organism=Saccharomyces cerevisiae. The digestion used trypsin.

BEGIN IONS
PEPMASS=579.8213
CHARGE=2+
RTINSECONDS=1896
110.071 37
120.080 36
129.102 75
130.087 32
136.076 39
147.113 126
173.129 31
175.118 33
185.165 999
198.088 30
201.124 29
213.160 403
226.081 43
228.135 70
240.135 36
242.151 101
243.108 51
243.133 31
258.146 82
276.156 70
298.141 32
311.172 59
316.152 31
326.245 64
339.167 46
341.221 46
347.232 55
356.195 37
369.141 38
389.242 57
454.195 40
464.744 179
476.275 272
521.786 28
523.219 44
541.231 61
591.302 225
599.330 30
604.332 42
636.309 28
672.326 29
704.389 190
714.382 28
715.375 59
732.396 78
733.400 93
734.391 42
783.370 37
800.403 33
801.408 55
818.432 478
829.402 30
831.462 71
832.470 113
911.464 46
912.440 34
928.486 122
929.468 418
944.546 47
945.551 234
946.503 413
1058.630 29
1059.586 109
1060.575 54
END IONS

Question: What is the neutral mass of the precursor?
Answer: 1157.628 Da, found by subtracting 1.00728 from the m/z and multiplying the difference by 2.

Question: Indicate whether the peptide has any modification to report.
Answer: No, nothing to report.

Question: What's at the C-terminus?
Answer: Lysine (K).

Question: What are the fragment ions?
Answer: 129.10 -> y(1)-H2O, 130.09 -> y(1)-NH3, 147.11 -> y(1), 173.13 -> int. SL-CO, 185.17 -> a(2), 201.12 -> int. SL, 213.16 -> b(2), 228.14 -> int. NL, 242.15 -> int. LQ, 243.11 -> int. QN, 243.13 -> int. LE, 258.15 -> y(2)-H2O, 276.16 -> y(2), 298.14 -> int. LDS-H2O, 316.15 -> int. LDS, 341.22 -> b(3), 356.20 -> int. LQN, 389.24 -> y(3), 464.74 -> y(8)-H2O^2, 476.28 -> y(4), 591.30 -> y(5), 704.39 -> y(6), 801.41 -> y(7)-NH3, 818.43 -> y(7), 928.49 -> y(8)-H2O, 929.47 -> y(8)-NH3, 1059.59 -> y(9)

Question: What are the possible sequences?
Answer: VLQNLDSLEK (confidence 0.99)
Probable co-eluting peptide: VILVQEQLSK (2+), giving 326.25 -> b(3), 347.23 -> y(3), 604.33 -> y(5), 732.40 -> y(6), 831.46 -> y(7), 944.55 -> y(8)